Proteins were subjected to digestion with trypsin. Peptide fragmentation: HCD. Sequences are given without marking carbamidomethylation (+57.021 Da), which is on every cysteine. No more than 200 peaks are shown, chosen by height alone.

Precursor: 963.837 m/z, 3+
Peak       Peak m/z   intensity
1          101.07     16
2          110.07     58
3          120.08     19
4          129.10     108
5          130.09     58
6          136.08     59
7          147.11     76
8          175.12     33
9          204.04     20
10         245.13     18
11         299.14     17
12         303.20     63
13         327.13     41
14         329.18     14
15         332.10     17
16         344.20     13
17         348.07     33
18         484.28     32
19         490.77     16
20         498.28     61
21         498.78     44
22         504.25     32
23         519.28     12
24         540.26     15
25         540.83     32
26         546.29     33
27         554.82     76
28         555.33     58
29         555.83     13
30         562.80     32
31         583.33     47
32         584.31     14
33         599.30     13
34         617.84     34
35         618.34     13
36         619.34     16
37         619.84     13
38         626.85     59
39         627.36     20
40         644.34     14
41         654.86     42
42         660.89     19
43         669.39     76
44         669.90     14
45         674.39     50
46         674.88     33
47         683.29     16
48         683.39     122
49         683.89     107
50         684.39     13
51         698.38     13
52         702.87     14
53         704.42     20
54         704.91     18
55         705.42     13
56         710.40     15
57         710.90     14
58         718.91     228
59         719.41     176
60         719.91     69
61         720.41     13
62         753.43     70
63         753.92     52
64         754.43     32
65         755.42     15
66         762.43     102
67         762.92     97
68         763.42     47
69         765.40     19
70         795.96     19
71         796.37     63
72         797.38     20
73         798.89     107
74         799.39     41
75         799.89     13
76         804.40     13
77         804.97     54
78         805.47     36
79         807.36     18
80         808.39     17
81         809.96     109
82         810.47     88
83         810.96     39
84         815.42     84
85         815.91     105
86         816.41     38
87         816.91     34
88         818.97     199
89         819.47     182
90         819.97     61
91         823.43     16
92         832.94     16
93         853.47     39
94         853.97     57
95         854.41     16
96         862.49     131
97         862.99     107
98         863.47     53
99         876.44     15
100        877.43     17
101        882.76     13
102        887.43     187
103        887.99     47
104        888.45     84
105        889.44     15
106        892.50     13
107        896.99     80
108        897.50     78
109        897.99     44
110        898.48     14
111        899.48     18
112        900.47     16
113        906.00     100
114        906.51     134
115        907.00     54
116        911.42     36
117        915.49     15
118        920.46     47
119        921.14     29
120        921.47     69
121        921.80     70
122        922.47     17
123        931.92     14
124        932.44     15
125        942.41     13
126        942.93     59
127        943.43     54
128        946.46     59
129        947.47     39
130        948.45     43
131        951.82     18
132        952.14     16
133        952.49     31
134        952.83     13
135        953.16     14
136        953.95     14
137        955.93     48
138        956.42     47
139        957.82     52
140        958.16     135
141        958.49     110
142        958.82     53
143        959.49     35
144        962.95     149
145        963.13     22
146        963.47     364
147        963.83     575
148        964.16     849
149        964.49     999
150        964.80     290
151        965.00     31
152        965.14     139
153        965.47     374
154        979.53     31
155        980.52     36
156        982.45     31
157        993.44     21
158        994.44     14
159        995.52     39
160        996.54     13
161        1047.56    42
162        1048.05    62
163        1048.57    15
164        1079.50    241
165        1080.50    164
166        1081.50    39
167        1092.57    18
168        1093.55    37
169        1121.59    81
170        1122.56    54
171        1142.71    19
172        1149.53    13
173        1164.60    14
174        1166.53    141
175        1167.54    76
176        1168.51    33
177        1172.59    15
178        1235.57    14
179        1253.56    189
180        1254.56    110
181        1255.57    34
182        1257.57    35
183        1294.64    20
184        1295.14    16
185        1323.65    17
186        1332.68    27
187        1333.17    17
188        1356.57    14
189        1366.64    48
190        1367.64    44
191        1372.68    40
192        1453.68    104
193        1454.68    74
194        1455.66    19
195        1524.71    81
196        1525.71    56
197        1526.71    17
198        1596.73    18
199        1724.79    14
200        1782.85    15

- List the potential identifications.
  1. KPPRPGAPGHLGSLASLSSPADSYNEGVK (firm, 98%)

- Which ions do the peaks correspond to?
  - imm(H), 110.07
- y1-H2O, 129.10
- y1-NH3, 130.09
- imm(Y), 136.08
- y1, 147.11
- y3, 303.20
- int GSLA, 329.18
- b7-NH3^2, 344.20
- b10^2, 498.28
- b10^2 13C, 498.78
- y10^2, 540.26
- y5, 546.29
- b11^2, 554.82
- b11^2 13C, 555.33
- b11^2 13C2, 555.83
- b12^2, 583.33
- b13-H2O^2, 617.84
- b13-H2O^2 13C, 618.34
- b13^2, 626.85
- b14-H2O^2, 674.39
- b14-H2O^2 13C, 674.88
- b14^2, 683.39
- b14^2 13C, 683.89
- b7, 704.42
- b7 13C, 705.42
- b15-NH3^2, 710.40
- b15^2, 718.91
- b15^2 13C, 719.41
- b15^2 13C2, 719.91
- b15^2 13C3, 720.41
- b16-H2O^2, 753.43
- b16-H2O^2 13C, 753.92
- b16-H2O^2 13C2, 754.43
- b16^2, 762.43
- b17-H2O^2, 809.96
- b17-H2O^2 13C, 810.47
- b17^2, 818.97
- b17^2 13C, 819.47
- b17^2 13C2, 819.97
- b18-H2O^2, 853.47
- b18-NH3^2, 853.97
- y17-NH3^2, 854.41
- b18^2, 862.49
- b18^2 13C, 862.99
- b19-H2O^2, 896.99
- b19-H2O^2 13C, 897.50
- b19-H2O^2 13C2, 897.99
- b19^2, 906.00
- b19^2 13C, 906.51
- y8, 911.42
- y28^3, 921.14
- y28^3 13C, 921.47
- parent-H2O^3, 957.82
- parent-NH3^3, 958.16
- parent^3, 963.83
- parent^3 13C, 964.16
- y9, 982.45
- b22^2, 1047.56
- b22^2 13C, 1048.05
- y10, 1079.50
- y10 13C, 1080.50
- y10 13C2, 1081.50
- y22^2, 1093.55
- y11, 1166.53
- y11 13C, 1167.54
- b24^2, 1172.59
- y12-H2O, 1235.57
- y12, 1253.56
- y12 13C, 1254.56
- y12 13C2, 1255.57
- y27-H2O^2, 1323.65
- y27^2, 1332.68
- y27^2 13C, 1333.17
- y13, 1366.64
- y13 13C, 1367.64
- y28-NH3^2, 1372.68
- y14, 1453.68
- y14 13C, 1454.68
- y15, 1524.71
- y15 13C, 1525.71
- y15 13C2, 1526.71